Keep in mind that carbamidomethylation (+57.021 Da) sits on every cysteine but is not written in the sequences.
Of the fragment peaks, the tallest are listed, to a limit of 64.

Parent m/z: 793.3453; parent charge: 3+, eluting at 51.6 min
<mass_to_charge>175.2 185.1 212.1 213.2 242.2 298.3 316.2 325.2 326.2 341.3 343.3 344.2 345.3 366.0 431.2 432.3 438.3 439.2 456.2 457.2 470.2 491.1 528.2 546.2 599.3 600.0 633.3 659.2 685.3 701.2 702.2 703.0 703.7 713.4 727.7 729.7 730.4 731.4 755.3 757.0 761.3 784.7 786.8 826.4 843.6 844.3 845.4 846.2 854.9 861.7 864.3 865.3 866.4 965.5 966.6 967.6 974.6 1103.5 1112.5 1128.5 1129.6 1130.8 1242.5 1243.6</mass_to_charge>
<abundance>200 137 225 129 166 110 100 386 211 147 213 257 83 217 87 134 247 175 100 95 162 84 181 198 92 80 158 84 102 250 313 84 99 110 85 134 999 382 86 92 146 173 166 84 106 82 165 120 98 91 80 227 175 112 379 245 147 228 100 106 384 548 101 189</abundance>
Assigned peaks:
- y1, 175.2
- y4, 432.3
- y6, 633.3
- y7, 730.4
- y8, 845.4
- y10, 1103.5
- y14++, 786.8
- b3, 316.2
- b4, 431.2
- b5, 546.2
- b6, 659.2
- b2-H2O, 185.1
- b10-H2O, 1128.5
- b15-H2O++, 864.3
- b5-H2O or y5-H2O, 528.2
- y17++ or y9, 974.6
- y7 isotope, 731.4
Suggested sequence: DSLDDLFPNEEEEDPSNGLSR
Conf.: confident
Formula: C98H148N26O43
Intensity explained: 31%
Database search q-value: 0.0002
From protein: Kinesin light chain 4 (KLC4, Q9NSK0)
Position in protein: 173-193

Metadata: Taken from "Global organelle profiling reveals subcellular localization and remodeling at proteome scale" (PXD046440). Species in the dataset: Homo sapiens and Human coronavirus OC43. Native immunoprecipitation of endogenously tagged proteins from HEK293 cells, on-bead tryptic digestion; reverse-phase nanoLC (EasyNano 1200) coupled to Orbitrap Fusion Lumos. Sample details: strain: HEK293; material: cells. Proteolytic enzyme: trypsin. Fragmentation was carried out by HCD, with Orbitrap Fusion Lumos as the instrument. Fragments were measured at unit resolution, so match them within 0.5 m/z.